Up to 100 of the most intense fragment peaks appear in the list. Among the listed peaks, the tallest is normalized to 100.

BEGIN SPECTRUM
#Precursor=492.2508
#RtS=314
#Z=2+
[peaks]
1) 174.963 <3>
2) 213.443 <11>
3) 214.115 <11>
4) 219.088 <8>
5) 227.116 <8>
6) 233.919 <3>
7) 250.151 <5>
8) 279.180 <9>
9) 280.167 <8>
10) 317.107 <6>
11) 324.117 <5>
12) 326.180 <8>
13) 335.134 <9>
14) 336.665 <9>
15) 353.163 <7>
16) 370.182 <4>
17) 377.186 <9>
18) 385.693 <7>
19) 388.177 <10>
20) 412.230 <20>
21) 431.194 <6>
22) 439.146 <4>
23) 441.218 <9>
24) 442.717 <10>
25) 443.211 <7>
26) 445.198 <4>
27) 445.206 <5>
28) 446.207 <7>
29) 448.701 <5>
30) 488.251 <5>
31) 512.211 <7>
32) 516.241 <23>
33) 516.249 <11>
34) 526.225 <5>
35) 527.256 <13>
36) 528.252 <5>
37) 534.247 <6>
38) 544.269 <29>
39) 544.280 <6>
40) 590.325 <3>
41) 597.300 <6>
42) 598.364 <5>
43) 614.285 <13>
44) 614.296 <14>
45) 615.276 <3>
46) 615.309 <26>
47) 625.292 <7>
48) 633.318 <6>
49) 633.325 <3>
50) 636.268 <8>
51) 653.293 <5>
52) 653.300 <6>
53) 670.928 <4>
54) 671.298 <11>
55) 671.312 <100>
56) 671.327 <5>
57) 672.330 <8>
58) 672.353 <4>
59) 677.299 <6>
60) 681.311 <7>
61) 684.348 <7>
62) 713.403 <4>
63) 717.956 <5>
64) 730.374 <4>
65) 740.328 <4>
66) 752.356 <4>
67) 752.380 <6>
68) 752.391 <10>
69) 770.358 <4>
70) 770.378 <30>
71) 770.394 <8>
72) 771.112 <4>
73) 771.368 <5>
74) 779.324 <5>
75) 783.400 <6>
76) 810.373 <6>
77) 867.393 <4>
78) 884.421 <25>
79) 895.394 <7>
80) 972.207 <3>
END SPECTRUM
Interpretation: VNVGSDGKAH
Estimated confidence: 0.99
Chemical formula: C40H66N14O15
Calculated monoisotopic mass: 982.4832 Da
Matched intensity: 36%
Backbone bonds with an ion: 7 of 9
Observed mass: 982.487 Da
Fragment ions:
b2: 214.12
y2: 227.12
internal GSDG: 317.11
y8-NH3++: 377.19
y8++: 385.69
y4: 412.23
y9++: 442.72
y5: 527.26
y6: 614.29
y7-H2O: 653.30
y7: 671.31
y8: 770.38
y9-NH3: 867.39
y9: 884.42

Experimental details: Sample species: Mus musculus. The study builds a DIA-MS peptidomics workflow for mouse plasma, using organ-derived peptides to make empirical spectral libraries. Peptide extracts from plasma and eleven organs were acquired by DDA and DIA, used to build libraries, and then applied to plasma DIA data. Conditions of this sample: material: pancreas; extract: endogenous peptide extract. The spectra come from peptides that were not subjected to protease digestion. The instrument was timsTOF HT.